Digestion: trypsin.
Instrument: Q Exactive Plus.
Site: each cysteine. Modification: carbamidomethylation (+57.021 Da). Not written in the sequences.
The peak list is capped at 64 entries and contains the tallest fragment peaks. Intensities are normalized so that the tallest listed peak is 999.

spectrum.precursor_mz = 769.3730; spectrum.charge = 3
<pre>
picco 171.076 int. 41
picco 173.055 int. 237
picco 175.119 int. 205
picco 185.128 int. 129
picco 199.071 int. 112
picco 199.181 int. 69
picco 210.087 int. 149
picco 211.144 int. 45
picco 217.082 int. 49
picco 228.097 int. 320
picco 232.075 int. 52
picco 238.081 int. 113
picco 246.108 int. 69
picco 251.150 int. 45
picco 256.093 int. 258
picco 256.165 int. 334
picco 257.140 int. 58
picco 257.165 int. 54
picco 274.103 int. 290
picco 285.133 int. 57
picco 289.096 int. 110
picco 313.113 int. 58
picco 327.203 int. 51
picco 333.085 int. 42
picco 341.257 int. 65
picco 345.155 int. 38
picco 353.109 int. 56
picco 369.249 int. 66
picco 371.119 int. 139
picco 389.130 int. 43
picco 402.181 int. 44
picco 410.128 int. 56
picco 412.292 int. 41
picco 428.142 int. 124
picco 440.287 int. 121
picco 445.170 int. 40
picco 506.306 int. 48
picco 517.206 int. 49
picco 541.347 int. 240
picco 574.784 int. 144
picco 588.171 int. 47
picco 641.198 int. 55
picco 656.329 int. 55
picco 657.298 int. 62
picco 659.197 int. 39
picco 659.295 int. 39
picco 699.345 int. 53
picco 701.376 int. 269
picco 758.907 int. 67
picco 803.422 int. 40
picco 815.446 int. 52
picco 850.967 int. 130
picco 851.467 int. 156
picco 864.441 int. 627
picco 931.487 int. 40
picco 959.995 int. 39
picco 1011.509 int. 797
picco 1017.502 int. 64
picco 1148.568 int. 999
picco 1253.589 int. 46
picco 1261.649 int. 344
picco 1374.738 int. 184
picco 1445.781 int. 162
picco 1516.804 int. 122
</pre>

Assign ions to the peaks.
175.119 [y1 +R], 541.347 [y5], 701.376 [y6 +C], 864.441 [y7 +Y], 1011.509 [y8 +F], 1148.568 [y9 +H], 574.784 [y9^2+], 1261.649 [y10 +I], 1374.738 [y11 +L], 1445.781 [y12 +A], 1516.804 [y13 +A], 758.907 [y13^2+], 815.446 [y14^2+ +L], 850.967 [y15^2+ +A], 173.055 [b2 +DG], 274.103 [b3 +T], 389.130 [b4 +D], 257.165 [y2-17], 256.093 [b3-18], 371.119 [b4-18], 428.142 [b5-18], 588.171 [b6-18], 246.108 [a3], 185.128 [int. AL], 199.071 [int. TD-18], 217.082 [int. TD], 232.075 [int. CA], 251.150 [int. IH], 256.165 [int. ALA], 257.140 [int. HF-28], 285.133 [int. HF], 289.096 [int. GCA], 327.203 [int. ALAA], 333.085 [int. DGC], 369.249 [int. LAAL], 402.181 [int. GCAL], 851.467 [y15^2+ 13C]

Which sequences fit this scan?
#1 DGTDGCALAALIHFYCPAVVR	near certain, 99%

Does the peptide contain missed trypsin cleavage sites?
None were missed.

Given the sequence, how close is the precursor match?
m/z calculated: 769.3734. Resulting error: -0.5 ppm.